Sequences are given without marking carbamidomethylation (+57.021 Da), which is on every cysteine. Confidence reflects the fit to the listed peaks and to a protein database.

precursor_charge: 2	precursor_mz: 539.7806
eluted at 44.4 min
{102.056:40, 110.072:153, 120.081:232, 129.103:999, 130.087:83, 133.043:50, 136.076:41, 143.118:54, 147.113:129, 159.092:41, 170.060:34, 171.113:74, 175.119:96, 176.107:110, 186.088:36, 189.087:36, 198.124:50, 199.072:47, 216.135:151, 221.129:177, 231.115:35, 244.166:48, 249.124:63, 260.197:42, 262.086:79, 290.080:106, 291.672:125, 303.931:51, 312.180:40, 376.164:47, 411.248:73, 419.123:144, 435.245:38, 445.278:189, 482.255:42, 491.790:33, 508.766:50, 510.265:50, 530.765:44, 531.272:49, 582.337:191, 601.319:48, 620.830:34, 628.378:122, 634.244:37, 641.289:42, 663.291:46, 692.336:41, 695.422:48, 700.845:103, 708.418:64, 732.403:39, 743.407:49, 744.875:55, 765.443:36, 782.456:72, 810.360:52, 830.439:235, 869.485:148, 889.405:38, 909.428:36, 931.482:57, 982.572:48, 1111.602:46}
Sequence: FTSDSPVVAR
Match confidence: almost certain, 99%
Modified residues: none
Chemical formula: C47H75N13O16
Calculated mass: 1077.5455 Da
Share of listed intensity explained: 20%
Protein: Smoothelin (Smtn, Q921U8)
Protein positions: 336-345
Protein's organism: Mus musculus
Neutral mass: 1077.547 Da
Residues whose order the peaks leave open: S5-A9
Fragment matches: 120.081 (Imm-F) | 175.119 (y1) | 221.129 (a2) | 231.115 (b2-H2O) | 249.124 (b2) | 531.272 (precursor-NH3++) | 628.378 (y6) | 743.407 (y7) | 830.439 (y8) | 931.482 (y9)
Looks chimeric with: SKCEELSSLHGQLK, charge 3, m/z 539.28; its peaks: 147.113 (y1) | 216.135 (b2) | 260.197 (y2) | 376.164 (b3) | 445.278 (y4) | 582.337 (y5) | 695.422 (y6) | 782.456 (y7) | 869.485 (y8) | 982.572 (y9)

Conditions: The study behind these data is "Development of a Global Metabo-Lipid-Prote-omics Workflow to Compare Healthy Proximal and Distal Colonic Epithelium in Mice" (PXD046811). The sample is from Mus musculus. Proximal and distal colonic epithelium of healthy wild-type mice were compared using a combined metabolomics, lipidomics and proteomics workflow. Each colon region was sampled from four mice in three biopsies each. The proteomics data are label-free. Experimental condition: genotype: wild type; health: healthy. Digested with trypsin. The instrument was Q Exactive HF-X, and the fragmentation method was HCD.